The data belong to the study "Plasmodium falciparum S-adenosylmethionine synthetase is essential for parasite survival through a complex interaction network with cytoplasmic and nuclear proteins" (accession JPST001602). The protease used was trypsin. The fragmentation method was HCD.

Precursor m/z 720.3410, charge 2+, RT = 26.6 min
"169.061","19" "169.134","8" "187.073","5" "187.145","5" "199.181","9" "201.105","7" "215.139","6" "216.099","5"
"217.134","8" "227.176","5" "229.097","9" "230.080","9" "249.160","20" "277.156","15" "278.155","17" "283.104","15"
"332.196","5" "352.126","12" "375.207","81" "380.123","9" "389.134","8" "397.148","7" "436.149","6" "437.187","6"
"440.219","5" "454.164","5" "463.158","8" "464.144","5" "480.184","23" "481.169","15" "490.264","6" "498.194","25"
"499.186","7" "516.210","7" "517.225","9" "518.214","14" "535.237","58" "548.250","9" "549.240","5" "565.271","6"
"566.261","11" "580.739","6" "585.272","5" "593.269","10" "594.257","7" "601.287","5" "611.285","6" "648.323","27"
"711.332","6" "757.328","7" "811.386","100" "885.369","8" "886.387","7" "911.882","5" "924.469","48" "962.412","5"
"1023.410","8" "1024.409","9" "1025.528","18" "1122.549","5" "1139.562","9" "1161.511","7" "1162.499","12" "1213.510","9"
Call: EGNNTIYIC(cam)PMK
Probability: 99%
Next best: none in contention
Mass error: +6.2 ppm; Share of listed intensity explained: 65%; Cleavages seen: 9 of 11; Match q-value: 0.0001; Measured neutral mass: 1438.667 Da; Residues the ladder does not order: E1-G2, M11-K12
Marked peaks:
| m/z | ion |
|---|---|
| 169.061 | b2-H2O |
| 187.073 | b2 |
| 187.145 | int. TI-CO |
| 215.139 | int. TI |
| 216.099 | int. NT |
| 249.160 | int. IY-CO |
| 277.156 | int. IY |
| 278.155 | y2 |
| 283.104 | b3-H2O |
| 375.207 | y3 |
| 389.134 | int. C(cam)PM |
| 397.148 | b4-H2O |
| 437.187 | int. YIC(cam) |
| 498.194 | b5-H2O |
| 499.186 | b5-NH3 |
| 516.210 | b5 |
| 517.225 | y4-H2O |
| 518.214 | y4-NH3 |
| 535.237 | y4 |
| 611.285 | b6-H2O |
| 648.323 | y5 |
| 711.332 | prec-H2O²⁺ |
| 811.386 | y6 |
| 924.469 | y7 |
| 1025.528 | y8 |
| 1122.549 | y9-NH3 |
| 1139.562 | y9 |